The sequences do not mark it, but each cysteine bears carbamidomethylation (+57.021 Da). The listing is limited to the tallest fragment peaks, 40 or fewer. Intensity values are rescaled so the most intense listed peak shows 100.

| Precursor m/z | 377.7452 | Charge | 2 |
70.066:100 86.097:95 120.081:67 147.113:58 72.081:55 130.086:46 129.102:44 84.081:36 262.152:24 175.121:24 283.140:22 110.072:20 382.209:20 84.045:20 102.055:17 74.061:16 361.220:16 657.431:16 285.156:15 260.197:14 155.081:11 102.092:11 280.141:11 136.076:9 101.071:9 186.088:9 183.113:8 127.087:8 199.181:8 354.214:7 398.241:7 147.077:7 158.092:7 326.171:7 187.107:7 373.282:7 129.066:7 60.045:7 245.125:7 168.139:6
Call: PGQVLLK
Probability: 98%
PTMs: none | Chemical formula: C35H63N9O9 | Theoretical neutral mass: 753.4749 Da | Intensity explained: 69% | Backbone bonds with an ion: 6 of 6 | Measured neutral mass: 753.476 Da | Residues whose order the peaks leave open: none
Peak assignments: y1 +K = 147.113; y2 +L = 260.197; y3 +L = 373.282; y6 +GQV = 657.431; b2 +PG = 155.081; b3 +Q = 283.140; b4 +V = 382.209; y1-H2O = 129.102; y1-NH3 = 130.086; a2 = 127.087; a4 = 354.214; int GQ-CO = 158.092; int GQ = 186.088; int GQV = 285.156; int GQVL = 398.241; P immonium = 70.066; V immonium = 72.081; Q-NH3 immonium = 84.045; K-NH3 immonium = 84.081; L/I immonium = 86.097; Q immonium = 101.071

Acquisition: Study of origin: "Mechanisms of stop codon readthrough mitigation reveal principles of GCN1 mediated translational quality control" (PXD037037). Species in the dataset: Caenorhabditis elegans and Homo sapiens. Proteolytic enzyme: trypsin. Instrument = Q Exactive HF; fragmentation = HCD.